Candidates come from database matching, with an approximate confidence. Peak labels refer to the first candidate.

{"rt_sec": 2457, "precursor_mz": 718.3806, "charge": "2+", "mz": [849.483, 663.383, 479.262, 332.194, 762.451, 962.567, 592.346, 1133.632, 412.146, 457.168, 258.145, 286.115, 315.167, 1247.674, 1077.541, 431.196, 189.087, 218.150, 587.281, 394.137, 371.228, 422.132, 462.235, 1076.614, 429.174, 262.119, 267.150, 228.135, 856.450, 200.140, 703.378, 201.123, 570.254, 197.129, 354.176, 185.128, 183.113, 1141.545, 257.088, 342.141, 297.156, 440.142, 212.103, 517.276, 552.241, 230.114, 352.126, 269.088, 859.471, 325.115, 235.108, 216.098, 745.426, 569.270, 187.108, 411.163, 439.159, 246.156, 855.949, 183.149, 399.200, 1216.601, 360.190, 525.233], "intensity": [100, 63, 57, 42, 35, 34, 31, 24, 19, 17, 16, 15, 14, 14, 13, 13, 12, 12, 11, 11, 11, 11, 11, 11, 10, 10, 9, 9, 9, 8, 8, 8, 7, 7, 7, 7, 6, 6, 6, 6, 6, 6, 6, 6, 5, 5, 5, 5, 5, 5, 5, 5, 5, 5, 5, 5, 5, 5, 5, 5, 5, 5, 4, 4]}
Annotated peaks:
- 218.150: y2
- 332.194: y3
- 479.262: y4
- 592.346: y5
- 663.383: y6
- 762.451: y7
- 849.483: y8
- 962.567: y9
- 1076.614: y10
- 1133.632: y11
- 1247.674: y12
- 189.087: b2
- 587.281: b6
- 200.140: y2-H2O
- 201.123: y2-NH3
- 315.167: y3-NH3
- 462.235: y4-NH3
- 745.426: y7-NH3
- 342.141: b4-H2O
- 457.168: b5-NH3
- 569.270: b6-H2O
- 570.254: b6-NH3
- 185.128: int(AL)
- 187.108: int(SV)
- 216.098: int(TN)
- 228.135: int(NL)
- 258.145: int(SVA)
- 262.119: int(FN)
- 286.115: int(NGN)
- 371.228: int(LSVA)
- 399.200: int(NGNL)
Peptide matches:
  STNGNLSVALFNAK (confidence 0.99)
Modifications: none
Matched intensity: 72%
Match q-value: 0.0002
Order not fixed by the main ion series: S1-T2, A13-K14

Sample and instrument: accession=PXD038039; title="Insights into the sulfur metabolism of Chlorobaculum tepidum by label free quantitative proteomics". Organism: Chlorobaculum tepidum TLS. The sample: material: extracellular sulfur globules; time: 40 hours post incubation. Digestion: trypsin. Dissociation method: HCD.